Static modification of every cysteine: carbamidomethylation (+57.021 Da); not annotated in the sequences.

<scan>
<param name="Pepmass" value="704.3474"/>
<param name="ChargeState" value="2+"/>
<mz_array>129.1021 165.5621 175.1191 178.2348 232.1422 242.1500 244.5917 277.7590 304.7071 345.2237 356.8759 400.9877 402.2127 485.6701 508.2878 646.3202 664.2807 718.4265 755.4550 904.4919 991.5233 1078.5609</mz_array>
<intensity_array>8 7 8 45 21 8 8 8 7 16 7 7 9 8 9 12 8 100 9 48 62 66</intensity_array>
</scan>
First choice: GGNTSSGEPLYIGR (almost certain)
Modified residues: none | Theoretical neutral mass: 1406.6790 Da | Error: +0.9 ppm | Intensity explained: 69% | Backbone bonds with an ion: 8 of 13 | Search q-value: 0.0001 | Protein: Annexin A7-like (LOC113496489, A0A7E5VTR1) | Organism: Trichoplusia ni | Measured neutral mass: 1406.680 Da | Residues whose order the peaks leave open: G1-T4, G7-E8, P9-L10
Fragment ions: y1 = 175.12; y2 = 232.14; y3 = 345.22; y4 = 508.29; y6 = 718.43; y8 = 904.49; y9 = 991.52; y10 = 1078.56

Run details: Organisms in this study: Spodoptera frugiperda and Trichoplusia ni. Conditions of this sample: strain: High Five; material: cells; extract: tryptic peptides, high pH reversed-phase prefractionated; method: MaxQuant Andromeda peak list, HCD FTMS. Proteins were digested with trypsin. Fragments with a clear isotope pattern were recalculated as singly charged ions.